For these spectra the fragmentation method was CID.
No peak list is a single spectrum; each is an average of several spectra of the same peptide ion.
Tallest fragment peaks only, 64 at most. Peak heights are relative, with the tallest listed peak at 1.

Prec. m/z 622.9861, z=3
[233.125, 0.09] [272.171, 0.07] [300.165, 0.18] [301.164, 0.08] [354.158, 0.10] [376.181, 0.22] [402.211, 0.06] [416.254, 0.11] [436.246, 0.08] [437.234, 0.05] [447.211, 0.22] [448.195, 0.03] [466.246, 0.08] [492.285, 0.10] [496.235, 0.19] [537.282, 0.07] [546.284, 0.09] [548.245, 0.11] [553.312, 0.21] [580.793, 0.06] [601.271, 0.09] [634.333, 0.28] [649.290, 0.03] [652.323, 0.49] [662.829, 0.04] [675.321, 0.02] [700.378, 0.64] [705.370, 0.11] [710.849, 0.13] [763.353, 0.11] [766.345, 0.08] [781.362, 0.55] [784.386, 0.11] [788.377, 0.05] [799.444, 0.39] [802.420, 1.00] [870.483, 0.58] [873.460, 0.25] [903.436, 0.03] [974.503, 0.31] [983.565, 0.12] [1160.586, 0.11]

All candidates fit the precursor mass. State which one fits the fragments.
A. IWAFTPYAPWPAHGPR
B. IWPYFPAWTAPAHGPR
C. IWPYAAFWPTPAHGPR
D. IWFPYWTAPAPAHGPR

Answer: D
For the b and y ions, the match counts are 7 for A, 9 for B, 6 for C and 14 for D.

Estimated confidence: 0.99
Peak annotations: y_8 802.420; y_10 974.503; y_6 634.333; y_9 873.460; b_2 300.165; y_13^2 710.849; y_14^2 784.386; y_7 705.370; internal PYWT 548.245; y_11 1160.586; b_2 isotope 301.164; y_4 466.246; y_2 272.171; y_5 537.282; y_11^2 580.793; y_9^2 437.234